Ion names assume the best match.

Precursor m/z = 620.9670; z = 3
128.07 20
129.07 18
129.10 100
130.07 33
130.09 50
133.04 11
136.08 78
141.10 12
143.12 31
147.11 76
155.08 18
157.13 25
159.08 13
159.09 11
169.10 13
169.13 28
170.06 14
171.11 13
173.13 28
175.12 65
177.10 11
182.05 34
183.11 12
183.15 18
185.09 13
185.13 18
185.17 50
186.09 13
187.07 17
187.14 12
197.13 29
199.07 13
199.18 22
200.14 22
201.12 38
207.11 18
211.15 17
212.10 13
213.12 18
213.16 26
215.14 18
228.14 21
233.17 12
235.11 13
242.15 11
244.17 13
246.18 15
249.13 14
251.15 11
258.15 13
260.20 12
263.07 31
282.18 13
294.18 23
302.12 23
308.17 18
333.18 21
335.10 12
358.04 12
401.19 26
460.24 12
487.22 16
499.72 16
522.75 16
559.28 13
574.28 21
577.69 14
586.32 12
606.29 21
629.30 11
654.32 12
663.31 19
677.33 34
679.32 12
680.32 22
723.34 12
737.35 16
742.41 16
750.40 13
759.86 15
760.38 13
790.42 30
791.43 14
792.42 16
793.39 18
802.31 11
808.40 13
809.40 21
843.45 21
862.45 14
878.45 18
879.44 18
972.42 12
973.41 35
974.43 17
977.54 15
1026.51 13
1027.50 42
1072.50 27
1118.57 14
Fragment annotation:
147.11  y1
333.18  y3
606.29  y5
677.33  y6
790.42  y7
171.11  b2
308.17  b3
802.31  b8
972.42  b10
129.10  y1-H2O
130.09  y1-NH3
258.15  y2-H2O
143.12  a2
133.04  immonium C(cam)
Proposed sequence: VAHALAEGLGVIAC[+57.0215]IGEK + an iron(III) ion in place of three protons (+52.911 Da) (site open) [very likely, 90%]
Protein match: Triosephosphate isomerase (TPI1, P60174)
Neutral mass: 1859.879 Da

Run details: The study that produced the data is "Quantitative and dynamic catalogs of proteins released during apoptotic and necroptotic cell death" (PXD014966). Organism(s): Homo sapiens. Experimental condition: time: 1 h; method: label-free. The sample was digested using trypsin. The spectra were recorded with HCD fragmentation.